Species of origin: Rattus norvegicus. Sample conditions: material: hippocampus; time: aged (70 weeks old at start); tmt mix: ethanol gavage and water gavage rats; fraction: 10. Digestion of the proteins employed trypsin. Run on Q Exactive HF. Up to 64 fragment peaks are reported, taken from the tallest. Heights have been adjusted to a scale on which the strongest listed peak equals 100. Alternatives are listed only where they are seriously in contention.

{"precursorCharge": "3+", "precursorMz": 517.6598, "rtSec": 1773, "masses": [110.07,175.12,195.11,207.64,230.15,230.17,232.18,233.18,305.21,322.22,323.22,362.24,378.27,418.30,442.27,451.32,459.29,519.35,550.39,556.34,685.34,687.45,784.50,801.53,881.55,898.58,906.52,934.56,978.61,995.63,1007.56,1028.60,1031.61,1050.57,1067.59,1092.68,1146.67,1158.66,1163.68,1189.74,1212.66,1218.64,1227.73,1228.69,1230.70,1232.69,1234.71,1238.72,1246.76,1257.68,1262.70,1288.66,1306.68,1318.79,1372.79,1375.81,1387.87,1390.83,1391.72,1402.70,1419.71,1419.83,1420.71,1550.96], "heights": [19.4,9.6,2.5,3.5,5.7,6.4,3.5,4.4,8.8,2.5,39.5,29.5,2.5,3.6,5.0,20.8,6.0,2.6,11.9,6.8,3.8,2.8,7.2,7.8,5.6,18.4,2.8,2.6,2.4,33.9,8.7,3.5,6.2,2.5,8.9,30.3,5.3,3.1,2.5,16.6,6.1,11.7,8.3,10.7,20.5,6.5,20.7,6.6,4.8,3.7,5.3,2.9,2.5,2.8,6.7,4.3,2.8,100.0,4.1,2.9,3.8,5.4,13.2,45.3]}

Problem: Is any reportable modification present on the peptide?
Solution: Yes, the peptide bears a TMTpro tag on the N-terminus and a TMTpro tag on K8.

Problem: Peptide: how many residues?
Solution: 9 residues in total.

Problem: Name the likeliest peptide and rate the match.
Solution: (tmtpro)-GPPPPPPK(tmtpro)R 0.99

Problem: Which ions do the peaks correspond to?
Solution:
mz,ion
1550.96,p
995.63,y6
1092.68,y7
362.24,b1
898.58,y5
1189.74,y8
175.12,y1
305.21,tag ion
801.53,y4
784.50,y4-17
556.34,b3
459.29,b2
881.55,y5-17
687.45,y3-17
978.61,y6-17

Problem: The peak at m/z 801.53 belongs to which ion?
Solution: m/z 801.53 represents y4, namely the last 4 residues (PPKR), charge 1+.

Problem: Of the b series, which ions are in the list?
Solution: b1, b2 and b3.

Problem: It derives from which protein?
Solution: Caskin-1 (Caskin1, Q8VHK2), residues 945 to 953 (shared; other genes: 1).

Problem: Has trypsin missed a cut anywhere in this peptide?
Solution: 1 missed: after K8.